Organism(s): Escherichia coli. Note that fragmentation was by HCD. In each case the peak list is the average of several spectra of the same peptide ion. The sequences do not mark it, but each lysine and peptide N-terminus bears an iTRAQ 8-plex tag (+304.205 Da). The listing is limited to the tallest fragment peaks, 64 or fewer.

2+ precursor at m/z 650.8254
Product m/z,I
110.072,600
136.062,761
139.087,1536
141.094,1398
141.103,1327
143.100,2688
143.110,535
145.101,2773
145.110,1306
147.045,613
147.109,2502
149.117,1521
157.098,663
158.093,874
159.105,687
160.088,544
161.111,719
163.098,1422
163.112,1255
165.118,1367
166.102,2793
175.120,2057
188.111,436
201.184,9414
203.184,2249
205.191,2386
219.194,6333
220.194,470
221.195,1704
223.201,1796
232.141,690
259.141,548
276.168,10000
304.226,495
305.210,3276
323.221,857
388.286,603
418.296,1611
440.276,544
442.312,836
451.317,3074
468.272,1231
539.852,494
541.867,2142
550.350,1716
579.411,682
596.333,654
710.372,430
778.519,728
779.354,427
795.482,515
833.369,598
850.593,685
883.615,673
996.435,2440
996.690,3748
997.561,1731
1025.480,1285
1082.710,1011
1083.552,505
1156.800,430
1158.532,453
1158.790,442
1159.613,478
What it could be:
* YQNAEDTR | 0.99
Modifications: only the fixed ones
Chemical formula: C47[13C]7H85N16[15N]O20
Cleavages seen: 5 of 7
Ions assigned: y1 175.120 | y2 276.168 | y7 833.369 | b1 468.272 | b2 596.333 | b3 710.372 | b6 1025.480 | y1-NH3 158.093 | y2-NH3 259.141 | a1 440.276 | whole tag 305.210